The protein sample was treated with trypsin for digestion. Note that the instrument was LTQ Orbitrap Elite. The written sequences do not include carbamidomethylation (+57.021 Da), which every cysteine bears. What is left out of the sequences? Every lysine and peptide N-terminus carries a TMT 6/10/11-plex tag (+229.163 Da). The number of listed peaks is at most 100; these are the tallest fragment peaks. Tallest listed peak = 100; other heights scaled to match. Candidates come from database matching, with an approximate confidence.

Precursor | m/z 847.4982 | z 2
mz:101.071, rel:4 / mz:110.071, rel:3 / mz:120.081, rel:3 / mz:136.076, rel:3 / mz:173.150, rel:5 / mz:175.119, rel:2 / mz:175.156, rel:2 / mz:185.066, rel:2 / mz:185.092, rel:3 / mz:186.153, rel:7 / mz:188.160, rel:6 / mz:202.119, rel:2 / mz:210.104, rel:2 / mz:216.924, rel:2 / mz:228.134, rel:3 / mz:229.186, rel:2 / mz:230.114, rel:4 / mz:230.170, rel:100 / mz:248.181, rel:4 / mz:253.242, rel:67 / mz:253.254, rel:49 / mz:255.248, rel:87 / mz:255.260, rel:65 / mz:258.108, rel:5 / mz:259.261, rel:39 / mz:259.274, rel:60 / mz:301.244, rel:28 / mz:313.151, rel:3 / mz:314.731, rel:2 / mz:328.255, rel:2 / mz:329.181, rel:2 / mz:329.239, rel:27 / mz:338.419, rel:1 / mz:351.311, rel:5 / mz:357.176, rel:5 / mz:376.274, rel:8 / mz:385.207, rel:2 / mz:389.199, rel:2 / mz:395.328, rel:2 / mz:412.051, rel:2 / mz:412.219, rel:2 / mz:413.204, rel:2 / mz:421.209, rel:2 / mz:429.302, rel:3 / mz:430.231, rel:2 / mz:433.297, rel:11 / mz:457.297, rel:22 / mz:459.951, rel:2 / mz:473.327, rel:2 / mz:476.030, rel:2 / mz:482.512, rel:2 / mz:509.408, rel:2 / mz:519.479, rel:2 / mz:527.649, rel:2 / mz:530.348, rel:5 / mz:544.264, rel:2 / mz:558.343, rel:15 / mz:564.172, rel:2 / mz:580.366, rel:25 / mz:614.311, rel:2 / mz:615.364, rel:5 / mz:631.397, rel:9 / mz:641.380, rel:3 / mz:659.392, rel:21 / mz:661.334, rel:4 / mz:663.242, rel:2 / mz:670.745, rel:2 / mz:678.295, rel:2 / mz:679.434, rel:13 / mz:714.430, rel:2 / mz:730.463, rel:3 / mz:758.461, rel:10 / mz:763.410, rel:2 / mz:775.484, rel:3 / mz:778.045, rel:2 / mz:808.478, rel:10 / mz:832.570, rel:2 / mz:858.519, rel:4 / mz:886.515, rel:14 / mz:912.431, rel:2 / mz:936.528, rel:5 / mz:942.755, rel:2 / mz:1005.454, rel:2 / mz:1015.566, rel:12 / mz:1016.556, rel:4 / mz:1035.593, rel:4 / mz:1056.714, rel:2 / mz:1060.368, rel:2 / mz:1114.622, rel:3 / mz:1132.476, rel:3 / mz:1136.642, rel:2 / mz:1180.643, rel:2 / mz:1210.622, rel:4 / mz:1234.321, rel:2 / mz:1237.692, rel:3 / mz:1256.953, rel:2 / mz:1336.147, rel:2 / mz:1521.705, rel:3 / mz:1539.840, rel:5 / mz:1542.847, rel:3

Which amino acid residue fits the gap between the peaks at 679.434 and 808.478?
The residue mass of glutamate (E) is 129.043, which matches the gap of 129.044.

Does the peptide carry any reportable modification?
No, none to report.

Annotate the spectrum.
intact tag: 230.170
a1: 301.244
b1: 329.239
y3: 580.366
b2: 457.297
b4: 659.392
b3: 558.343
b6: 886.515
y4: 679.434
b7: 1015.566
y2: 433.297
b5: 758.461
y5: 808.478
a4: 631.397
y1: 376.274
internal VQE: 357.176
a3: 530.348
y6: 936.528
imm(Q): 101.071
a6: 858.519
y7: 1035.593
a5: 730.463
a2: 429.302
b8: 1114.622
imm(F): 120.081
b4-H2O: 641.380
y9: 1237.692
y8: 1136.642
internal TVQ: 329.181
internal QTTV: 430.231

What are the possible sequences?
VQTTVQEVFGK
Estimated confidence: secure, 99%
Alternative assignments: none

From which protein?
Molecular chaperone DnaK (MGAL_10B029984, A0A8B6FW92), residues 393 to 403.

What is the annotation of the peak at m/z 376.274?
The ion y1 accounts for m/z 376.274: the last residue (K), charge 1+.

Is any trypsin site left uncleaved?
No missed sites.

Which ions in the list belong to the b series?
b1, b2, b3, b4, b5, b6, b7 and b8.